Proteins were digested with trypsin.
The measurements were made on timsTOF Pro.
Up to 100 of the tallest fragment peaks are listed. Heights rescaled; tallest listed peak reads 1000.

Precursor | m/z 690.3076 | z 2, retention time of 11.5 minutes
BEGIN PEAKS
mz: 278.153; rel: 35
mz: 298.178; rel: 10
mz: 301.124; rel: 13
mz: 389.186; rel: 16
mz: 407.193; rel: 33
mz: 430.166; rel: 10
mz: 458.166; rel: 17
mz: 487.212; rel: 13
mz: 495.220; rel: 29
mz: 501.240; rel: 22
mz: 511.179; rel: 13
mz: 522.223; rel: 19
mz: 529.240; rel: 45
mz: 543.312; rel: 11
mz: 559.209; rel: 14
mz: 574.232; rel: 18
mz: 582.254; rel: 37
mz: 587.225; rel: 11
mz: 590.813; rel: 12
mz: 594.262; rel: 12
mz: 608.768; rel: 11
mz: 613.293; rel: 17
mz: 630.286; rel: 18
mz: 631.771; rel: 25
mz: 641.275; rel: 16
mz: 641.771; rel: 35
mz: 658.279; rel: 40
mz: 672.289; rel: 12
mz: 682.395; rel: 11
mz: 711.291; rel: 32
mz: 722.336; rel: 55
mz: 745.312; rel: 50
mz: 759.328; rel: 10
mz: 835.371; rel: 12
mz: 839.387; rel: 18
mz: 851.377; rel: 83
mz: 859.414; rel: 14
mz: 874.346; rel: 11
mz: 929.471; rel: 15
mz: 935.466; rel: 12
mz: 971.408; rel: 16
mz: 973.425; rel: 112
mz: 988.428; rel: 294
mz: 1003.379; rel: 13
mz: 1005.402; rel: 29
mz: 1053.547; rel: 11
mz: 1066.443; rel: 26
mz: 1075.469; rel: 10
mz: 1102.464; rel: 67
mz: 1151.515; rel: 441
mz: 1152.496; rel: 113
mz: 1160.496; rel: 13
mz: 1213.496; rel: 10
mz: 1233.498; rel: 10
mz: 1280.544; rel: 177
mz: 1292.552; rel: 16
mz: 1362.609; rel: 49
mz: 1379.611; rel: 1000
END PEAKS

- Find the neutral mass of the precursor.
  With 1.00728 as the proton mass, (m/z − 1.00728) × 2 = 1378.601 Da.

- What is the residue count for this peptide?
  11 amino acid residues.

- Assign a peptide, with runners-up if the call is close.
  VEYHESIDEMK
Est. probability: 99%

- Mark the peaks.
  278.15  y2
389.19  y3-H2O
407.19  y3
487.21  b8++
501.24  a4
522.22  y4
529.24  b4
559.21  EYHE internal
630.29  a5
631.77  y10-H2O++
658.28  b5
722.34  y6
745.31  b6
851.38  y7
971.41  y8-NH3
973.43  b8
988.43  y8
1102.46  b9
1151.52  y9
1233.50  b10
1280.54  y10
1379.61  prec

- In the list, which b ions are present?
  b4, b5, b6, b8, b9 and b10.

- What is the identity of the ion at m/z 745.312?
  The peak at m/z 745.312 is the ion b6, which here means the first 6 residues (VEYHES), charge 1+.

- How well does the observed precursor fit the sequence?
  The calculated m/z is 690.3110, so the error is -5.0 ppm.